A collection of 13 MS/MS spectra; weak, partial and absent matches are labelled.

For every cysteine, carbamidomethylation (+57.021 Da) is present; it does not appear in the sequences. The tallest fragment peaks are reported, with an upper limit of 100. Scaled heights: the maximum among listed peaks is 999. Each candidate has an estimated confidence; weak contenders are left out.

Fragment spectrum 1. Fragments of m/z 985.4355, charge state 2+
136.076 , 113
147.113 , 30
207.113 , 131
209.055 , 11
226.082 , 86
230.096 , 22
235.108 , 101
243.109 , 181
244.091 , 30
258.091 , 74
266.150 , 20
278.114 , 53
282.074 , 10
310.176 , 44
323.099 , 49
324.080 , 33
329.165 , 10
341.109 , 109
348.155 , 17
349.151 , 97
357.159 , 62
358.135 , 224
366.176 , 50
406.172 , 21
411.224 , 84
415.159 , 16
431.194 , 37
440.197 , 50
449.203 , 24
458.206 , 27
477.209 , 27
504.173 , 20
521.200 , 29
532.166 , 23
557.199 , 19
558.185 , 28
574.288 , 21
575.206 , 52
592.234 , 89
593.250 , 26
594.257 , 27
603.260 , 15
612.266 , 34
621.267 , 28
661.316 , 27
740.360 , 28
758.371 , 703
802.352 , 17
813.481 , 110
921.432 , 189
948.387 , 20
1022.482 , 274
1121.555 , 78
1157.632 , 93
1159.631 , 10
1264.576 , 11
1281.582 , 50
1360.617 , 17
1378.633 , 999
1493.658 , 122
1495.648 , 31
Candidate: AYNQDPCVTYPSYTYK, probability 0.99
Theoretical neutral mass: 1968.8564 Da | Matched intensity: 82% | Protein: ShKT domain-containing protein (NEMVEDRAFT_v1g241092, A7RW24) | Position in protein: 101-116 | Neutral mass: 1968.856 Da
Identified fragments:
  136.076 Y immonium
  147.113 y1
  207.113 a2
  230.096 internal-PC-CO
  235.108 b2
  243.109 internal-NQ
  244.091 internal-QD
  258.091 internal-PC
  278.114 internal-YN
  310.176 y2
  348.155 internal-YPS
  349.151 b3
  357.159 internal-PCV
  358.135 internal-NQD
  406.172 internal-YNQ
  411.224 y3
  449.203 internal-TYPS
  458.206 internal-PCVT
  477.209 b4
  521.200 internal-YNQD
  574.288 y4
  575.206 b5-NH3
  592.234 b5
  612.266 internal-PSYTY
  621.267 internal-PCVTY
  661.316 y5
  740.360 y6-H2O
  758.371 y6
  802.352 y13-H2O++
  921.432 y7
  948.387 b8
  1022.482 y8
  1121.555 y9
  1281.582 y10
  1360.617 y11-H2O
  1378.633 y11
  1493.658 y12

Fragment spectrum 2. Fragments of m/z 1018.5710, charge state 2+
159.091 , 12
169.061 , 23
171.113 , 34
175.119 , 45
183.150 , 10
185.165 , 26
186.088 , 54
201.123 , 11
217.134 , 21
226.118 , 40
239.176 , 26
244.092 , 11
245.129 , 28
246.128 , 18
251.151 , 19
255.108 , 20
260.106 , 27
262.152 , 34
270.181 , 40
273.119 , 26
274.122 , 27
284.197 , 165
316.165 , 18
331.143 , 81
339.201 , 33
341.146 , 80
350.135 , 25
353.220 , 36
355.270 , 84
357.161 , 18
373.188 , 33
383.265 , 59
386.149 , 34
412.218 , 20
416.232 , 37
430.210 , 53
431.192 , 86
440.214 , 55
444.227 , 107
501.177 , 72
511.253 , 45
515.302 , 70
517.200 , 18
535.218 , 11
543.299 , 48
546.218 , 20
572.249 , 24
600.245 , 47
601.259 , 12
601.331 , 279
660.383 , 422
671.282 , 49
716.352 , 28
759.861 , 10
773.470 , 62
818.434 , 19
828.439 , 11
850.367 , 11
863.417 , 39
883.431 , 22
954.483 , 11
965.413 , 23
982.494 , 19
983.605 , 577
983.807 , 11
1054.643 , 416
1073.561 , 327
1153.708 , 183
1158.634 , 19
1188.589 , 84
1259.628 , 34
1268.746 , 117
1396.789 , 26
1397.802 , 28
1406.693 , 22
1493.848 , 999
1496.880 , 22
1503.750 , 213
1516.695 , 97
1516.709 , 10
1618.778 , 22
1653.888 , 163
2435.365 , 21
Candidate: LGLVCPQDVAPLLPQFIR, probability 0.99
Theoretical neutral mass: 2035.1289 Da | Matched intensity: 65% | Protein: Importin N-terminal domain-containing protein (NEMVEDRAFT_v1g243273, A7S6U9) | Position in protein: 774-791 | Neutral mass: 2035.127 Da
Identified fragments:
  171.113 b2
  175.119 y1
  226.118 internal-PQ
  244.092 internal-QD
  260.106 internal-VC
  270.181 internal-GLV
  284.197 b3
  339.201 internal-LPQ
  341.146 internal-PQD
  355.270 a4
  357.161 internal-VCP
  373.188 internal-LVC
  383.265 b4
  386.149 internal-CPQ
  430.210 internal-GLVC
  440.214 internal-PQDV
  501.177 internal-CPQD
  511.253 internal-PQDVA
  515.302 a5
  543.299 b5
  660.383 y5
  773.470 y6
  818.434 y14-H2O++
  883.431 b8
  982.494 b9
  983.605 y8
  1054.643 y9
  1153.708 y10
  1268.746 y11
  1396.789 y12
  1397.802 y12 iso1
  1493.848 y13
  1653.888 y14

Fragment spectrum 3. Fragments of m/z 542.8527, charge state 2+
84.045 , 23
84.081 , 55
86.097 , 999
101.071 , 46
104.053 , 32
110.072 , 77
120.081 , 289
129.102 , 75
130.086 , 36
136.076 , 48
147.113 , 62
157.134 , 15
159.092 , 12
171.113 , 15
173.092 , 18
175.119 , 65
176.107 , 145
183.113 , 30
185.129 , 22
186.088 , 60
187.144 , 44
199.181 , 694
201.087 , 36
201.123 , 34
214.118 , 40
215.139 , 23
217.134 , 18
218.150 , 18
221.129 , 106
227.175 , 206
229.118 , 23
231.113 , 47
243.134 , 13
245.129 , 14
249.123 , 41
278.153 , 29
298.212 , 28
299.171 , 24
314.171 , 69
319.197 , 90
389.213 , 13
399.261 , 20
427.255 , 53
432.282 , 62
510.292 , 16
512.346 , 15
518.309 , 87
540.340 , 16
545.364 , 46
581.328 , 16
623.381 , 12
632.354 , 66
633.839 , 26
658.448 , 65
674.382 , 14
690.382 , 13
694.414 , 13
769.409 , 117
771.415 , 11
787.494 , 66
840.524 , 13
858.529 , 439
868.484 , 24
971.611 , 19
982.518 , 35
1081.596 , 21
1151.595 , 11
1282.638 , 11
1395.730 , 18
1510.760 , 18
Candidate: LIAELLLTAK, probability 0.99
Theoretical neutral mass: 1083.6903 Da | Matched intensity: 66% | Protein: Eukaryotic translation initiation factor 4 gamma 2 (NEMVEDRAFT_v1g130495, A7ST03) | Position in protein: 595-604 | Neutral mass: 1083.691 Da
Identified fragments:
  84.045 E-H2O immonium
  84.081 K-NH3 immonium
  86.097 L/I immonium
  129.102 y1-H2O
  130.086 y1-NH3
  147.113 y1
  157.134 internal-IA-CO
  173.092 internal-TA
  185.129 internal-IA
  187.144 internal-LT-CO
  199.181 a2
  201.087 internal-AE
  201.123 y2-NH3
  215.139 internal-LT
  218.150 y2
  227.175 b2
  243.134 internal-EL
  298.212 b3
  314.171 internal-IAE
  319.197 y3
  399.261 a4
  427.255 b4
  432.282 y4
  512.346 a5
  540.340 b5
  545.364 y5
  658.448 y6
  787.494 y7
  840.524 y8-H2O
  858.529 y8
  971.611 y9

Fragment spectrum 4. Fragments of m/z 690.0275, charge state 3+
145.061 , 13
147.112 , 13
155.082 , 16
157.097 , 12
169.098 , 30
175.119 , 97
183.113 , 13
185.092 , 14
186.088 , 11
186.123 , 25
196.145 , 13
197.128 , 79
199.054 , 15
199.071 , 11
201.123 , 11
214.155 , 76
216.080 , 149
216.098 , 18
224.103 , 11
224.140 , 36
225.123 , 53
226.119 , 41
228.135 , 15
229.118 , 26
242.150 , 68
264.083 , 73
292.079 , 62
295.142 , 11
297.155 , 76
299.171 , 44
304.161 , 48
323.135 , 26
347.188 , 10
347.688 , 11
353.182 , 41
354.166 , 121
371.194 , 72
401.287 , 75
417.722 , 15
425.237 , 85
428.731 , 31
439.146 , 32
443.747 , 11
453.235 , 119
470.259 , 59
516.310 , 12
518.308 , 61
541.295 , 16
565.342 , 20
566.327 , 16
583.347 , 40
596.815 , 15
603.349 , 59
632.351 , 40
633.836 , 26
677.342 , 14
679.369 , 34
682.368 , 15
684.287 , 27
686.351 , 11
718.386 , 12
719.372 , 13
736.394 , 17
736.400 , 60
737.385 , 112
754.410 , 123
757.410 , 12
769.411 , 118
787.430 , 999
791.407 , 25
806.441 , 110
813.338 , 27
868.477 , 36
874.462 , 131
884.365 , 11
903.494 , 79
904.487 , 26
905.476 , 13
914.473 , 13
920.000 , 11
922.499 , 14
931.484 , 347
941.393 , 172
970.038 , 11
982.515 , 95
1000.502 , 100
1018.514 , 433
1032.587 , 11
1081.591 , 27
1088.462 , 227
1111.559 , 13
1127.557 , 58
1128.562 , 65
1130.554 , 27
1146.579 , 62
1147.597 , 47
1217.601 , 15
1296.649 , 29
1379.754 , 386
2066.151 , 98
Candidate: QLEVLNGPAQSGSPSSDLLR, probability 0.99
Theoretical neutral mass: 2067.0596 Da | Matched intensity: 62% | Protein: Alpha-mannosidase (NEMVEDRAFT_v1g244860, A7SFA1) | Position in protein: 388-407 | Neutral mass: 2067.061 Da
Identified fragments:
  145.061 internal-SG
  155.082 internal-GP
  157.097 internal-SP-CO
  169.098 internal-PA
  175.119 y1
  185.092 internal-SP
  201.123 internal-EV-CO
  214.155 a2
  216.098 internal-QS
  224.140 b2-H2O
  225.123 b2-NH3
  226.119 internal-GPA
  228.135 internal-LN
  229.118 internal-EV
  242.150 b2
  297.155 internal-PAQ
  353.182 b3-H2O
  354.166 b3-NH3
  371.194 b3
  401.287 y3
  428.731 y8-H2O++
  453.235 b4-NH3
  470.259 b4
  516.310 y4
  565.342 b5-H2O
  566.327 b5-NH3
  583.347 b5
  603.349 y5
  677.342 y14-H2O++
  679.369 b6-H2O
  686.351 y14++
  736.400 b7-H2O
  737.385 b7-NH3
  754.410 b7
  769.411 y7-H2O
  787.430 y7
  791.407 y16-NH3++
  874.462 y8
  904.487 b9-H2O
  905.476 b9-NH3
  922.499 b9
  931.484 y9
  1000.502 y10-H2O
  1018.514 y10
  1128.562 y11-H2O
  1146.579 y11
  1217.601 y12
  1296.649 y13-H2O

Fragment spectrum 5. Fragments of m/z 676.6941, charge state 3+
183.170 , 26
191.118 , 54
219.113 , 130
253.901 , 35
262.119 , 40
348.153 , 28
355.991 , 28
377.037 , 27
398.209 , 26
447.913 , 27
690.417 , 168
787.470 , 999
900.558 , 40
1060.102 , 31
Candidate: FAVMAFEAFNLPPFISVK, probability 0.60 / something unlisted, probability 0.40
Neutral mass: 2027.060 Da
Identified fragments:
  191.118 a2
  219.113 b2
  262.119 internal-FN
  348.153 internal-AFE
  690.417 y6
  787.470 y7
  900.558 y8

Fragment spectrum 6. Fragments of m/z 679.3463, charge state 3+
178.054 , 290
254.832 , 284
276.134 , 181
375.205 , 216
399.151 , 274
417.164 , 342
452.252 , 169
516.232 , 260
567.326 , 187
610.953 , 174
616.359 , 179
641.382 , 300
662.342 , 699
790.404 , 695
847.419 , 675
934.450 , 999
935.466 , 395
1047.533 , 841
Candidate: (+42.01)-ASSEVFQVVLSGGAPWGFR, probability 0.90
Theoretical neutral mass: 2035.0163 Da | Matched intensity: 72% | Protein: PDZ domain-containing protein (NEMVEDRAFT_v1g141689, A7T1F1) | Position in protein: 2-20 | Neutral mass: 2035.017 Da
Identified fragments:
  276.134 internal-FQ
  375.205 internal-VFQ
  399.151 b4-H2O
  417.164 b4
  516.232 b5
  662.342 y5
  790.404 y7
  847.419 y8
  934.450 y9
  1047.533 y10

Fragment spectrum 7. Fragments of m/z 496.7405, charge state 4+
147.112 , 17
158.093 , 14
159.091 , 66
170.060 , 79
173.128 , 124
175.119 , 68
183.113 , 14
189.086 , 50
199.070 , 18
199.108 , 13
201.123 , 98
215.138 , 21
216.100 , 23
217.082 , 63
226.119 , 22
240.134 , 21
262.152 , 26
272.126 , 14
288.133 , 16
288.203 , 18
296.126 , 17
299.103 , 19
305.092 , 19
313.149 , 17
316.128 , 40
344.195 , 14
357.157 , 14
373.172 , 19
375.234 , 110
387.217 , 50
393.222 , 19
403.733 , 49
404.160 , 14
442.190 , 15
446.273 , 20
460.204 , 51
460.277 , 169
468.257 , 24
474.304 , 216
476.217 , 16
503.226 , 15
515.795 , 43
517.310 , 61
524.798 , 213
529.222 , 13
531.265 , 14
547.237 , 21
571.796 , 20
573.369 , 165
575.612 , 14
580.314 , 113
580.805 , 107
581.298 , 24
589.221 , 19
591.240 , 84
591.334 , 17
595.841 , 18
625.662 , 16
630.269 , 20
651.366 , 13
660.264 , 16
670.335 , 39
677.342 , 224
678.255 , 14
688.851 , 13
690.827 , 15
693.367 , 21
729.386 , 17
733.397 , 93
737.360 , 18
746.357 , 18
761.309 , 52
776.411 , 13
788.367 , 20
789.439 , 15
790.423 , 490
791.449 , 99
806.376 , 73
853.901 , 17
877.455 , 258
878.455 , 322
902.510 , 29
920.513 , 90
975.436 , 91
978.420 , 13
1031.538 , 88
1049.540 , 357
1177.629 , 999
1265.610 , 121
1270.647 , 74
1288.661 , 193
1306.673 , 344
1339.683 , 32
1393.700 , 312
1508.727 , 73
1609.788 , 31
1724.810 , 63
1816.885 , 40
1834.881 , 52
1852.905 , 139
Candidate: DGKASGISFAVFNVDDDAR, probability 0.40 / SVGDQERSGGDHGEVVVTR, probability 0.20 / something unlisted, probability 0.40
The fragments do not clearly separate these candidates.
Neutral mass: 1982.933 Da
Identified fragments (top candidate):
  158.093 y1-NH3
  175.119 y1
  296.126 y5++
  442.190 b5-NH3
  476.217 y4
  591.240 y5
  688.851 b14-NH3++
  746.357 b15-NH3++
  1393.700 b14
  1508.727 b15

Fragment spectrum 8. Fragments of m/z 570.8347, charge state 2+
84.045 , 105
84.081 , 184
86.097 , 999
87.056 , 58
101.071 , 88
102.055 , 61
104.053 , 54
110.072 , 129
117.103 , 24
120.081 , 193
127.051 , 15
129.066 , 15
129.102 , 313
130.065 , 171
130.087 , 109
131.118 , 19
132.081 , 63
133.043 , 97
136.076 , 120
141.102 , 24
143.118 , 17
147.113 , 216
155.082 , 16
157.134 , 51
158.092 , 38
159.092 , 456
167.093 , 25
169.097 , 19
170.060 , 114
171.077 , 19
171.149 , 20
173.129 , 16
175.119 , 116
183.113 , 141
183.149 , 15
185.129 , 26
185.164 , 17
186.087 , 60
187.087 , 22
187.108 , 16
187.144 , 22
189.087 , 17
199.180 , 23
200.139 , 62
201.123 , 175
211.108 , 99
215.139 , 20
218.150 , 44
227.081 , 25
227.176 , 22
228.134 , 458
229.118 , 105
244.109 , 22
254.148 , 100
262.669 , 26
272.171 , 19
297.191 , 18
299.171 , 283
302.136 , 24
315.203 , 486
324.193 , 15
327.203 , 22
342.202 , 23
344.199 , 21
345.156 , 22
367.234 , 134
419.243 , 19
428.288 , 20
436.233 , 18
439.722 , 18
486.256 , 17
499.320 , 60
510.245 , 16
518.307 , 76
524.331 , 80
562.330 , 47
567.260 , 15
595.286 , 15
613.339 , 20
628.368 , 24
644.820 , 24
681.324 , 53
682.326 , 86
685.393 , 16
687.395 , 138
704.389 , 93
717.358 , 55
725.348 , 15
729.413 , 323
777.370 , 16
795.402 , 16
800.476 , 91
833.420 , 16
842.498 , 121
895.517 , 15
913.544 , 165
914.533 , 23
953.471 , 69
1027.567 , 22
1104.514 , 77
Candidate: LNALTEALPAK, probability 0.99
Theoretical neutral mass: 1139.6550 Da | Matched intensity: 54% | Protein: Uncharacterized protein (NEMVEDRAFT_v1g223229, A7T734) | Position in protein: 591-601 | Neutral mass: 1139.655 Da
Identified fragments:
  84.045 E-H2O immonium
  84.081 K-NH3 immonium
  86.097 L/I immonium
  87.056 N immonium
  102.055 E immonium
  129.102 y1-H2O
  130.087 y1-NH3
  141.102 internal-PA-CO
  147.113 y1
  157.134 internal-AL-CO
  158.092 internal-NA-CO
  169.097 internal-PA
  185.129 internal-AL
  186.087 internal-NA
  187.144 internal-LT-CO
  200.139 a2
  201.123 y2-NH3
  211.108 b2-NH3
  215.139 internal-LT
  218.150 y2
  228.134 b2
  297.191 y3-H2O
  299.171 b3
  302.136 internal-TEA
  315.203 y3
  428.288 y4
  499.320 y5
  628.368 y6
  729.413 y7
  842.498 y8
  895.517 y9-H2O

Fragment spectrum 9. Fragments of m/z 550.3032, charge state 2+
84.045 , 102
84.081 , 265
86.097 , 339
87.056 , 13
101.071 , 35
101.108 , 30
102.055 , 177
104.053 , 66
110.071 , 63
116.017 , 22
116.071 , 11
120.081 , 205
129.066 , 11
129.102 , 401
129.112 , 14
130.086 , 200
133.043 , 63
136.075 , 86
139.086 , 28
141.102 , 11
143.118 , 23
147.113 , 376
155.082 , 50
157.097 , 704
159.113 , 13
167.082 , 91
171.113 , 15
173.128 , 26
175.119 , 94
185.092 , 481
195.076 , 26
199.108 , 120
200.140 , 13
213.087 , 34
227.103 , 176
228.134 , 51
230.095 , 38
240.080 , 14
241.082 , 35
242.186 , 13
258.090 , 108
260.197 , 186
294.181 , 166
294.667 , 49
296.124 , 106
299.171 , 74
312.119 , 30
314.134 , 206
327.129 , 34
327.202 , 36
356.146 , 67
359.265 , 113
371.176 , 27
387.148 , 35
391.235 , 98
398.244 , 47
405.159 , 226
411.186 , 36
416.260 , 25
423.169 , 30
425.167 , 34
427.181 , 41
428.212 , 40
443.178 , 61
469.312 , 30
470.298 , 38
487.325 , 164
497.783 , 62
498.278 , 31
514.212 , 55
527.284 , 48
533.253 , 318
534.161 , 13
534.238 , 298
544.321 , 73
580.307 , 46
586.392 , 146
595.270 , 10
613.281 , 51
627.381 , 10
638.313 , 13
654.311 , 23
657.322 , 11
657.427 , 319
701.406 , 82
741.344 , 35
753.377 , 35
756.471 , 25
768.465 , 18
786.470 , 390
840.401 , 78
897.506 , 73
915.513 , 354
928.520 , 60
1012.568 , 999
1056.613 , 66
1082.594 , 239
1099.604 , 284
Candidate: SPEEAVQVIK, probability 0.99
Theoretical neutral mass: 1098.5921 Da | Matched intensity: 71% | Protein: Uncharacterized protein (NEMVEDRAFT_v1g237598, A7SYK6) | Position in protein: 61-70 | Neutral mass: 1098.592 Da
Identified fragments:
  84.045 E-H2O immonium
  84.081 K-NH3 immonium
  86.097 L/I immonium
  101.071 Q immonium
  101.108 K immonium
  102.055 E immonium
  129.102 y1-H2O
  130.086 y1-NH3
  143.118 internal-AV-CO
  147.113 y1
  157.097 a2
  167.082 b2-H2O
  171.113 internal-AV
  185.092 b2
  199.108 internal-PE-CO
  200.140 internal-VQ-CO
  227.103 internal-PE
  228.134 internal-VQ
  242.186 y2-H2O
  260.197 y2
  296.124 b3-H2O
  299.171 internal-AVQ
  314.134 b3
  327.202 internal-VQV
  356.146 internal-PEE
  359.265 y3
  425.167 b4-H2O
  427.181 internal-PEEA
  428.212 internal-EAVQ
  443.178 b4
  469.312 y4-H2O
  470.298 y4-NH3
  487.325 y4
  497.783 y9-H2O++
  498.278 y9-NH3++
  514.212 b5
  586.392 y5
  595.270 b6-H2O
  613.281 b6
  654.311 internal-PEEAVQ
  657.427 y6
  741.344 b7
  768.465 y7-H2O
  786.470 y7
  840.401 b8
  897.506 y8-H2O
  915.513 y8
  1012.568 y9
  1099.604 precursor

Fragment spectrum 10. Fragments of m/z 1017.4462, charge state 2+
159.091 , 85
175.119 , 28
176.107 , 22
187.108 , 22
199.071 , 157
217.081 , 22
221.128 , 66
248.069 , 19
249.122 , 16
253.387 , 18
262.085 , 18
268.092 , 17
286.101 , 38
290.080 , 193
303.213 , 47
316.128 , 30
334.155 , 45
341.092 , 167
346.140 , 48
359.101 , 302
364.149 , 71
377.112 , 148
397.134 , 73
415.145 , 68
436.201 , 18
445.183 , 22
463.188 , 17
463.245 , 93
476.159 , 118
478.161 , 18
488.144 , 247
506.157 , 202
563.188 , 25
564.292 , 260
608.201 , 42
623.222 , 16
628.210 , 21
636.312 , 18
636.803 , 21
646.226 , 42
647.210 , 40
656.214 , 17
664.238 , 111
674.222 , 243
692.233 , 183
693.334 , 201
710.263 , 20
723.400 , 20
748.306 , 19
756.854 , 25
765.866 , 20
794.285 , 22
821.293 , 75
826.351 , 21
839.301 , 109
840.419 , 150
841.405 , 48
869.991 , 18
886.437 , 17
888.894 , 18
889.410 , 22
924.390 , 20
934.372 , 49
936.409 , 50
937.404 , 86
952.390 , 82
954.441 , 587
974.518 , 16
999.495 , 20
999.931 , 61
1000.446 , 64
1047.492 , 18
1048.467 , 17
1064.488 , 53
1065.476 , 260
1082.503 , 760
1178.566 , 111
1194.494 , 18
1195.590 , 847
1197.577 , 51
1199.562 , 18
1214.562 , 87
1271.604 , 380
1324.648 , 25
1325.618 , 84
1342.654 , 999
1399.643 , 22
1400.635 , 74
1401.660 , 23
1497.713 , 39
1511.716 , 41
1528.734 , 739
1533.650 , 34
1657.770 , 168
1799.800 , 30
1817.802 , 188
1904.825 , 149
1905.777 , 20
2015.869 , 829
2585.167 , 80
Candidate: ESCEWFLQNFETCRK, probability 0.99
Theoretical neutral mass: 2032.8771 Da | Matched intensity: 72% | Protein: GDP-L-fucose synthase (NEMVEDRAFT_v1g124032, A7SMS4) | Position in protein: 317-331 | Neutral mass: 2032.878 Da
Identified fragments:
  159.091 W immonium
  199.071 b2-H2O
  217.081 b2
  248.069 internal-SC
  262.085 internal-TC
  290.080 internal-CE
  303.213 y2
  316.128 internal-EW
  334.155 internal-WF
  359.101 b3-H2O
  377.112 b3
  463.245 y3
  476.159 internal-CEW
  478.161 a4
  488.144 b4-H2O
  506.157 b4
  563.188 internal-SCEW
  564.292 y4
  623.222 internal-CEWF
  664.238 a5
  674.222 b5-H2O
  692.233 b5
  693.334 y5
  821.293 b6-H2O
  839.301 b6
  924.390 a7
  934.372 b7-H2O
  937.404 y7-NH3
  952.390 b7
  954.441 y7
  1064.488 y8-H2O
  1065.476 y8-NH3
  1082.503 y8
  1178.566 y9-NH3
  1194.494 b9
  1195.590 y9
  1324.648 y10-H2O
  1325.618 y10-NH3
  1342.654 y10
  1511.716 y11-NH3
  1528.734 y11
  1657.770 y12
  1799.800 y13-H2O
  1817.802 y13
  1904.825 y14

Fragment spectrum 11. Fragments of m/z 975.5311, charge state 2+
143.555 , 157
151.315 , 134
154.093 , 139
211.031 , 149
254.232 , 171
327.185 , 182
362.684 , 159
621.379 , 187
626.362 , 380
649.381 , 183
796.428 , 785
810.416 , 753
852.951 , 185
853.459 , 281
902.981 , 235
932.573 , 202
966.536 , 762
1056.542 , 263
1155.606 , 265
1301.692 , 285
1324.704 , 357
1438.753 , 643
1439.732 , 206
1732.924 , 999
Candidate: KGLNVHFVSNIDGTHLAK, probability 0.90
Theoretical neutral mass: 1949.0483 Da | Matched intensity: 57% | Protein: Glucose-6-phosphate isomerase (NEMVEDRAFT_v1g189712, A7SGU1) | Position in protein: 177-194 | Neutral mass: 1949.048 Da
Identified fragments:
  626.362 y6
  649.381 b6
  810.416 b15++
  902.981 y17-NH3++
  966.536 precursor-H2O++
  1301.692 y12
  1324.704 b12
  1438.753 y13
  1732.924 b16

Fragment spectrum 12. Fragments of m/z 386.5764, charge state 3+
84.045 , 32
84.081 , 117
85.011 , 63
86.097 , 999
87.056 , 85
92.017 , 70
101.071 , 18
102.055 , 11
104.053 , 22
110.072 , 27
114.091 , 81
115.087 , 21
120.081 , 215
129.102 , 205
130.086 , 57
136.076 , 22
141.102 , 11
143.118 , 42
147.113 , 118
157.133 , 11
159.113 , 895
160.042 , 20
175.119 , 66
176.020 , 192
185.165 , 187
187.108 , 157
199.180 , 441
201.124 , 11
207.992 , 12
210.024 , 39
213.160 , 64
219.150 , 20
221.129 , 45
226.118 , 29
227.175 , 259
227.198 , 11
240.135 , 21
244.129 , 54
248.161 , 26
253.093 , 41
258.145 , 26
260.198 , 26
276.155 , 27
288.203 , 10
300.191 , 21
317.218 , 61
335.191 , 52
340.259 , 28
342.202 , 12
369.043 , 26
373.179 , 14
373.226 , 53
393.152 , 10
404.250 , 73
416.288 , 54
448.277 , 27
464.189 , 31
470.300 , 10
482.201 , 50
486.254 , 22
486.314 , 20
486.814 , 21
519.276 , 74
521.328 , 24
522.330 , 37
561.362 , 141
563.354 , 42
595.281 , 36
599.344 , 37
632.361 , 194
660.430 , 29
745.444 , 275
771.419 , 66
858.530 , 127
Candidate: SVLLILDKEK, probability 0.99
Theoretical neutral mass: 1156.7067 Da | Matched intensity: 70% | Protein: Symplekin C-terminal domain-containing protein (NEMVEDRAFT_v1g33075, A7RP74) | Position in protein: 259-268 | Neutral mass: 1156.707 Da
Identified fragments:
  84.045 E-H2O immonium
  84.081 K-NH3 immonium
  86.097 L/I immonium
  102.055 E immonium
  129.102 y1-H2O
  130.086 y1-NH3
  147.113 y1
  159.113 a2
  185.165 internal-VL-CO
  187.108 b2
  199.180 internal-LL-CO
  213.160 internal-VL
  227.175 internal-LL
  244.129 internal-DK
  258.145 y2-H2O
  276.155 y2
  300.191 b3
  340.259 internal-LLI
  342.202 internal-ILD
  373.226 y6++
  404.250 y3
  470.300 internal-ILDK
  486.254 internal-LDKE
  486.314 y8++
  486.814 y8++ iso1
  519.276 y4
  632.361 y5
  745.444 y6
  858.530 y7

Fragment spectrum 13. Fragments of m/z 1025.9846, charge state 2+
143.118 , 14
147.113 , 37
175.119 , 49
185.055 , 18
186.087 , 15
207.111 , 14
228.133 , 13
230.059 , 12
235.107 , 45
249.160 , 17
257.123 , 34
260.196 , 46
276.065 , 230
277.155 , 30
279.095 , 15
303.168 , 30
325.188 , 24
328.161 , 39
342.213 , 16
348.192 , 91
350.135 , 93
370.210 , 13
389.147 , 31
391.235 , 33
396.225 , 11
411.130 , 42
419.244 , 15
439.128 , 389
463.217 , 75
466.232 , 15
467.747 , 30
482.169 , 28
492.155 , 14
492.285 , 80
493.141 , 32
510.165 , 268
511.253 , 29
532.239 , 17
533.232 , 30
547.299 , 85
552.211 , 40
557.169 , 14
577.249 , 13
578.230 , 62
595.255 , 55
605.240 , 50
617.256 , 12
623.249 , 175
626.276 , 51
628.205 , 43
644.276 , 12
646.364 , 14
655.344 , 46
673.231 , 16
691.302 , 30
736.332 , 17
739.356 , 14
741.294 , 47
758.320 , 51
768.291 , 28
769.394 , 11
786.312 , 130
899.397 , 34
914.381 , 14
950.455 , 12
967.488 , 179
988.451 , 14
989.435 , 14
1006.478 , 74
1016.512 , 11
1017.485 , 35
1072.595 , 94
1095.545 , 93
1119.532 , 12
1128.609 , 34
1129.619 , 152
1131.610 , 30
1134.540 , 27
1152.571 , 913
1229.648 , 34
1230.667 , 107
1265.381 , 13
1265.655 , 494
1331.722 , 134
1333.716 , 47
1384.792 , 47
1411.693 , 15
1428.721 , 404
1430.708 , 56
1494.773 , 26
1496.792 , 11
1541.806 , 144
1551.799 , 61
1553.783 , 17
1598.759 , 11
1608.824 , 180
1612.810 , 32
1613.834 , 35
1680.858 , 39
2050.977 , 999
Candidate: CDYALYLGAGPTNYTMLK, probability 0.99
Theoretical neutral mass: 2049.9540 Da | Matched intensity: 57% | Neutral mass: 2049.955 Da
Identified fragments:
  147.113 y1
  186.087 internal-GAG
  207.111 internal-YA-CO
  235.107 internal-YA
  249.160 internal-LY-CO
  260.196 y2
  276.065 b2
  277.155 internal-LY
  279.095 internal-DY
  348.192 internal-YAL
  350.135 internal-DYA
  391.235 y3
  411.130 a3
  439.128 b3
  463.217 internal-DYAL
  482.169 a4
  492.155 b4-H2O
  492.285 y4
  510.165 b4
  511.253 internal-YALY
  595.255 a5
  605.240 b5-H2O
  623.249 b5
  655.344 y5
  758.320 a6
  769.394 y6
  786.312 b6
  899.397 b7
  967.488 y8
  1095.545 y10
  1152.571 y11
  1265.655 y12
  1411.693 y13-NH3
  1428.721 y13
  1541.806 y14

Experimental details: This one is from Nematostella vectensis. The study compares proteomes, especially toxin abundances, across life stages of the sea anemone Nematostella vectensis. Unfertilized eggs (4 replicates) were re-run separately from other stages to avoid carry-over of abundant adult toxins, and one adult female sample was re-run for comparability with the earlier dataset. Protease used: trypsin. The measurements were made on Q Exactive. The software merged each recognised isotope cluster into one peak at charge 1.